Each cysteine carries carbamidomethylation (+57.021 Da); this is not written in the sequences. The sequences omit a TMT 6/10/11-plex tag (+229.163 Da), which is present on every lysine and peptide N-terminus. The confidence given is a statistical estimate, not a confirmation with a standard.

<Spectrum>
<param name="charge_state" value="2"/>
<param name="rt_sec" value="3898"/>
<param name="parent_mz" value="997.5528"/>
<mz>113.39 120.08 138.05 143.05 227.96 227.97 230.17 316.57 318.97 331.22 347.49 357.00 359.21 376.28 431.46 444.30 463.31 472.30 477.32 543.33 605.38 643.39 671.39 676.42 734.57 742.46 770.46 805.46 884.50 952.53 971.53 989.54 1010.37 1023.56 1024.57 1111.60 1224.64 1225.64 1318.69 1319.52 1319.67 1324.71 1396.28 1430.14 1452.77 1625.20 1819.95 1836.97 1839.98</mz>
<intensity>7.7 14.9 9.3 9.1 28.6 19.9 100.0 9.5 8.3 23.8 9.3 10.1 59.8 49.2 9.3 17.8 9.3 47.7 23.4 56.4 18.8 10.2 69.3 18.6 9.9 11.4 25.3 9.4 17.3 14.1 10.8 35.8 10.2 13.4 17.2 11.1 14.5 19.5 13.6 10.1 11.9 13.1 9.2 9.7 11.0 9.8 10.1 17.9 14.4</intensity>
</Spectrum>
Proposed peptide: ELAQVNSAFEAQTK 99%
Mods: only the fixed ones; Elemental formula: C82[13C]8H146N20[15N]2O28; Calculated mass: 1993.0886 Da; Bonds covered: 13 of 13; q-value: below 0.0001; Organism: Drosophila melanogaster
Assignments: 120.08 (immonium F), 230.17 (tag ion), 331.22 (a(1)), 359.21 (b(1)), 376.28 (y(1)), 444.30 (a(2)), 472.30 (b(2)), 477.32 (y(2)), 543.33 (b(3)), 605.38 (y(3)), 643.39 (a(4)), 671.39 (b(4)), 676.42 (y(4)), 742.46 (a(5)), 770.46 (b(5)), 805.46 (y(5)), 884.50 (b(6)), 952.53 (y(6)), 971.53 (b(7)), 1023.56 (y(7)), 1024.57 (b(8)-H2O), 1224.64 (y(9)), 1225.64 (y(9)+i), 1318.69 (b(10))

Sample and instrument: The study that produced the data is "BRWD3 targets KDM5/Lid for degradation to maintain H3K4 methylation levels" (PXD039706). The sample was prepared from Drosophila melanogaster. Sample conditions: material: embryos; time: 18-24 h after egg laying; extract: anti-HA immunoprecipitation; mixed conditions: BRWD3-HA IP and Oregon-R control IP, 3 replicates each. Digestion of the proteins employed trypsin. Mass spectrometer Orbitrap Fusion, fragmentation HCD.